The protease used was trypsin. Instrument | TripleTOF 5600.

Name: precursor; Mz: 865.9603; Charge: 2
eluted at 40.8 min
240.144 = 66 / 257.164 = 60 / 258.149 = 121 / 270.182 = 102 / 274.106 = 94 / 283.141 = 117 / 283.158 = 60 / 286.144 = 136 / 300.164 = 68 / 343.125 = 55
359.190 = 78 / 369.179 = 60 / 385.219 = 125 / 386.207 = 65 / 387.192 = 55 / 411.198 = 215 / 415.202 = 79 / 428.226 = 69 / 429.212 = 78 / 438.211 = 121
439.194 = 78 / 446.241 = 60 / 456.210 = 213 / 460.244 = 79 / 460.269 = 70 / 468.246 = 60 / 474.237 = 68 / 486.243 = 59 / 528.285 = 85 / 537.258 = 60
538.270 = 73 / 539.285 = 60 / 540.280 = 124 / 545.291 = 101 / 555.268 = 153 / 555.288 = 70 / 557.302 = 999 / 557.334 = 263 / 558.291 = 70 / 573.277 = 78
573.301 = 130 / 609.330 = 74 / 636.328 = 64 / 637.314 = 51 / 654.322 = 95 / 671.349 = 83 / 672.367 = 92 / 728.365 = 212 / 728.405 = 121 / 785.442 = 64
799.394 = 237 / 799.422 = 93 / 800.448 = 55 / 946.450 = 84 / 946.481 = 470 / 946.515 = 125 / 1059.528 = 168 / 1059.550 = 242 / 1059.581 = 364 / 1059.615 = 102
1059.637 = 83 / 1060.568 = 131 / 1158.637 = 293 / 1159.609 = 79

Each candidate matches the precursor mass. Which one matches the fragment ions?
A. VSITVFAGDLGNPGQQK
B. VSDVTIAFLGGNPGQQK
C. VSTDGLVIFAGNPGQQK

Answer: C
Matched b and y ions by option: 5 for A, 6 for B and 12 for C.

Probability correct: 99%
Fragment annotation: 460.244 -> y(4), 557.302 -> y(5), 671.349 -> y(6), 728.365 -> y(7), 799.394 -> y(8), 946.481 -> y(9), 1059.550 -> y(10), 1158.637 -> y(11), 573.277 -> b(6), 672.367 -> b(7), 785.442 -> b(8), 1060.568 -> b(11), 257.164 -> y(2)-H2O, 258.149 -> y(2)-NH3, 385.219 -> y(3)-H2O, 386.207 -> y(3)-NH3, 540.280 -> y(5)-NH3, 555.268 -> b(6)-H2O, 654.322 -> b(7)-H2O, 545.291 -> a(6), 270.182 -> GLV internal, 274.106 -> TDG internal, 283.141 -> PGQ internal, 286.144 -> DGL internal, 387.192 -> TDGL internal, 411.198 -> PGQQ internal